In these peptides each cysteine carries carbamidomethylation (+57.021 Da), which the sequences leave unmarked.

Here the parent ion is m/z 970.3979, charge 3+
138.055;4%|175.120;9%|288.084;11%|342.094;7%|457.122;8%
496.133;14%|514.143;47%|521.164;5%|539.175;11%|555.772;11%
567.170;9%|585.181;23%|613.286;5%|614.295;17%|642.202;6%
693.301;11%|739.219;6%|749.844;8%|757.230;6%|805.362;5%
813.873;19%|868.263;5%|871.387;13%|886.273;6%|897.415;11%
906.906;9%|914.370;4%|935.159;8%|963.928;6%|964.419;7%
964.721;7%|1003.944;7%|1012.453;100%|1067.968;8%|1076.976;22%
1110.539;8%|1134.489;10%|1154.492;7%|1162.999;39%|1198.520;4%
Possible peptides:
1. (pyro)-QDDDGAGDEPNADQLCDGRPADEYFR, 99%
PTMs: cyclisation to pyroglutamate on the N-terminus
Intensity explained: 92%
Cleavages seen: 18 of 25
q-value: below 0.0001
Neutral mass: 2908.172 Da
Residues whose order the peaks leave open: Q1-D3, G18-R19, P20-D22, E23-F25
Assignments:
138.055;4% <?>|175.120;9% <y1>|288.084;11% <internal-DDG>|342.094;7% <b3>|457.122;8% <b4>
496.133;14% <b5-H2O>|514.143;47% <b5>|521.164;5% <?>|539.175;11% <?>|555.772;11% <y9 2+>
567.170;9% <b6-H2O>|585.181;23% <b6>|613.286;5% <y10 2+>|614.295;17% <y4>|642.202;6% <b7>
693.301;11% <y11 2+>|739.219;6% <b8-H2O>|749.844;8% <y12 2+>|757.230;6% <b8>|805.362;5% <y13-NH3 2+>
813.873;19% <y13 2+>|868.263;5% <b9-H2O>|871.387;13% <y14 2+>|886.273;6% <b9>|897.415;11% <y7>
906.906;9% <y15 2+>|914.370;4% <?>|935.159;8% <?>|963.928;6% <y16 2+>|964.419;7% <?>
964.721;7% <precursor-NH3 3+>|1003.944;7% <y17-NH3 2+>|1012.453;100% <y17 2+>|1067.968;8% <y18-H2O 2+>|1076.976;22% <y18 2+>
1110.539;8% <y9>|1134.489;10% <y19 2+>|1154.492;7% <y20-NH3 2+>|1162.999;39% <y20 2+>|1198.520;4% <y21 2+>

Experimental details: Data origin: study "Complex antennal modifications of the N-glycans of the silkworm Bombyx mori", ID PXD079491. Sample organism: Bombyx mori. The sample: extract: HILIC glycopeptide enrichment, trypsin in-solution digest. For digestion, trypsin was used. Acquisition details: instrument Q Exactive HF, fragmentation HCD.